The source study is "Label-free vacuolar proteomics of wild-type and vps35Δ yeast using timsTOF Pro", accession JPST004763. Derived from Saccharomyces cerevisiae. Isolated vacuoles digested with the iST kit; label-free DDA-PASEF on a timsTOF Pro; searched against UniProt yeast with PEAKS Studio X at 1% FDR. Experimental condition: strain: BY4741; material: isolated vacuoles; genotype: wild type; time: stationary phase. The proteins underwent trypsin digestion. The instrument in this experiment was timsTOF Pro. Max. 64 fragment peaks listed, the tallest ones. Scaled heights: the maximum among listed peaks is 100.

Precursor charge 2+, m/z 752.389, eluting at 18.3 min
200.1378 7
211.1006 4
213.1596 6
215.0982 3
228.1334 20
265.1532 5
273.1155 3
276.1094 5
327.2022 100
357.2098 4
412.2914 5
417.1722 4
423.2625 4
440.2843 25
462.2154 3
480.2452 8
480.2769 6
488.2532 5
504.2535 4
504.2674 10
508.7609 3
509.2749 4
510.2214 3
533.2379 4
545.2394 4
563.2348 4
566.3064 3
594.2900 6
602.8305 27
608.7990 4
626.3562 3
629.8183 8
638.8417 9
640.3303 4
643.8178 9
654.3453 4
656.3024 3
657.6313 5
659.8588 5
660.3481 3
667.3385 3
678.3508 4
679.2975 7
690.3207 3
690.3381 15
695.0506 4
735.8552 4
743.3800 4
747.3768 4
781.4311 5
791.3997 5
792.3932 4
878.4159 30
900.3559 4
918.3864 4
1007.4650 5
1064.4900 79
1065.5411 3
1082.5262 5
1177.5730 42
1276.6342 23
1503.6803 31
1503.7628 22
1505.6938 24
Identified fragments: 200.1378 (a2), 213.1596 (internal-LV), 228.1334 (b2), 327.2022 (b3), 357.2098 (y3-H2O), 412.2914 (a4), 423.2625 (b4-NH3), 440.2843 (b4), 480.2769 (b5-NH3), 504.2674 (y4), 626.3562 (b6), 629.8183 (y11-H2O^2+), 690.3381 (y5), 743.3800 (parent-H2O^2+), 791.3997 (y6), 878.4159 (y7), 1007.4650 (y8), 1064.4900 (y9), 1177.5730 (y10), 1276.6342 (y11), 1503.7628 (parent)
Best hit: NLVIGESTWEEVK [0.99]
Modified residues: none
Monoisotopic mass: 1502.7617 Da
Intensity explained: 62%
Backbone bonds with an ion: 8 of 12
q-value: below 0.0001